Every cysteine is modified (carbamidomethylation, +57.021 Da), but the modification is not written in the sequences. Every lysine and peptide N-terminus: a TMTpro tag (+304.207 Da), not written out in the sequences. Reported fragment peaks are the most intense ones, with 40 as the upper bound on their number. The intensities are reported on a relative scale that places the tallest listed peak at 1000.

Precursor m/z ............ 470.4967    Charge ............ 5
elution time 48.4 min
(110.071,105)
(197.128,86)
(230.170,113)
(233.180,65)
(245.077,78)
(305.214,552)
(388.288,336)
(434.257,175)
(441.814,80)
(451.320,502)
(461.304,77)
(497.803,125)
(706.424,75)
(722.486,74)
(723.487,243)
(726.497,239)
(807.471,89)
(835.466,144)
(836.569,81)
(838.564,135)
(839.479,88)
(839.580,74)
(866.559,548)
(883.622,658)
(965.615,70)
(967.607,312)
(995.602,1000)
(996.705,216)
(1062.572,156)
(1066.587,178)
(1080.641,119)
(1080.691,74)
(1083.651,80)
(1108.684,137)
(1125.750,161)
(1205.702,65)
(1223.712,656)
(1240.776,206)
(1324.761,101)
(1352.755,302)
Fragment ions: 451.320 -> y1 | 883.622 -> y2 | 996.705 -> y3 | 1125.750 -> y4 | 1240.776 -> y5 | 434.257 -> b1 | 866.559 -> b2 | 995.602 -> b3 | 1108.684 -> b4 | 1223.712 -> b5 | 1352.755 -> b6 | 1205.702 -> b5-H2O | 838.564 -> a2 | 967.607 -> a3 | 1080.691 -> a4 | 1324.761 -> a6 | 245.077 -> internal DE | 305.214 -> intact tag
Peptide candidates:
1) EKELDELKK: very high
Formula: C81[13C]28H186N16[15N]8O30
Monoisotopic mass: 2347.4469 Da
Error: +0.1 ppm
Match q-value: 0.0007
Source protein: Sodium/potassium-transporting ATPase subunit alpha-2 (Atp1a2, P06686)
Residues: 27-35
Species: Rattus norvegicus
Precursor neutral mass: 2347.447 Da
Order taken from the database: none

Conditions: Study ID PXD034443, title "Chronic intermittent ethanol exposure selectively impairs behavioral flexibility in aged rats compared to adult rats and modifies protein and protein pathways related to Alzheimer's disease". In terms of species, the sample is from Rattus norvegicus. Digestion of the proteins employed trypsin. These spectra were measured on Q Exactive HF.